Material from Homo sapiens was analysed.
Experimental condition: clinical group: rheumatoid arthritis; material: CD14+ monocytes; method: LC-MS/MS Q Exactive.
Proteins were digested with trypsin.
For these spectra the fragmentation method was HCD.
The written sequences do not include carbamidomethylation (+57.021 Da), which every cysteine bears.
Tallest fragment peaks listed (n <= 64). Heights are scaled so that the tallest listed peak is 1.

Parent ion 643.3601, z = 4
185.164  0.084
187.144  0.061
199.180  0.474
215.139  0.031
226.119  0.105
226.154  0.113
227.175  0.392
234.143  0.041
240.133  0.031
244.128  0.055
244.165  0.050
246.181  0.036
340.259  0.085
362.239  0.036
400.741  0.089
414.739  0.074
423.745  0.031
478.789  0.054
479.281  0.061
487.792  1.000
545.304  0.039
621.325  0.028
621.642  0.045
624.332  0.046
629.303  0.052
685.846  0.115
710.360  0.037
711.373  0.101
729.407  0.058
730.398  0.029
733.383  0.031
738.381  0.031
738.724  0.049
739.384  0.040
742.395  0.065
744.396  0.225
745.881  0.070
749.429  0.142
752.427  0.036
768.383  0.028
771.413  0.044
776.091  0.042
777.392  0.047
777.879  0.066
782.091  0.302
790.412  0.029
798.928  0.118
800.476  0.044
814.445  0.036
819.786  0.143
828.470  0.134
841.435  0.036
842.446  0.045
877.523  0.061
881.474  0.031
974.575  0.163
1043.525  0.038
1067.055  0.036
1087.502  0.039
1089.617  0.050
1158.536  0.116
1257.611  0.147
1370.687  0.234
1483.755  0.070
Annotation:
mz,ion
246.18,y2
749.43,y6
877.52,y7
974.58,y8
487.79,y8++
545.30,y9++
710.36,y12++
711.37,y18+++
744.40,y19+++
782.09,y20+++
819.79,y21+++
227.18,b2
340.26,b3
798.93,b14++
478.79,y8-H2O++
479.28,y8-NH3++
790.41,b14-NH3++
199.18,a2
226.15,int. PK
729.41,int. PKFREA
Matches: {"ILLVAKREVENSEDPKFREAVK": "90%"}
Mods: none
Monoisotopic mass: 2569.4228 Da
Precursor mass error: -4.5 ppm
Protein's organism: Homo sapiens
Precursor neutral mass: 2569.411 Da
Stretches of unproven order: A5-E10, N11-E13, F17-A20, V21-K22